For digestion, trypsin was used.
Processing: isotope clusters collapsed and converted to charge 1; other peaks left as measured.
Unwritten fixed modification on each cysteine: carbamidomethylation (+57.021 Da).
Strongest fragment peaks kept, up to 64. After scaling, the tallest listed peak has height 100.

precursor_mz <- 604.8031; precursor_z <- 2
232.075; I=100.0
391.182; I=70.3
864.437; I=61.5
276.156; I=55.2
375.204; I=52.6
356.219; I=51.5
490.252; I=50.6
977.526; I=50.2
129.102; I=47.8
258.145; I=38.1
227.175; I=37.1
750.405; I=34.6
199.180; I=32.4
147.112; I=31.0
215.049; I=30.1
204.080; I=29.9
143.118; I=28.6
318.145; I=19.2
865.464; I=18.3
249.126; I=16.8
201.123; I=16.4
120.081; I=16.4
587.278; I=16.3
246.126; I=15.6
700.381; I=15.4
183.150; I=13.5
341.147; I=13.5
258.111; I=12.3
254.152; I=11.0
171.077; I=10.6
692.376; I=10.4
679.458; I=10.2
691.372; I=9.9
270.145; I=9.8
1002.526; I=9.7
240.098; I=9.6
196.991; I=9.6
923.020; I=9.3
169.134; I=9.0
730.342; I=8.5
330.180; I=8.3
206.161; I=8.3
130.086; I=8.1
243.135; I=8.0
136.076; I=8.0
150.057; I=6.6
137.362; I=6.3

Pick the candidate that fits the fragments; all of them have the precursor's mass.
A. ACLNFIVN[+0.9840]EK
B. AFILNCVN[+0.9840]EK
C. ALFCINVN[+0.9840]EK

Candidate A, ACLNFIVN[+0.9840]EK. Ion types: b and y; matched: 8 for A, 4 for B and 4 for C.

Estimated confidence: confident
Ion assignments:
120.081  imm(F)
129.102  y_1-H2O
130.086  y_1-NH3
147.112  y_1
204.080  a_2
232.075  b_2
258.145  y_2-H2O
276.156  y_2
375.204  internal LNF
391.182  y_3
490.252  y_4
750.405  y_6
864.437  y_7
977.526  y_8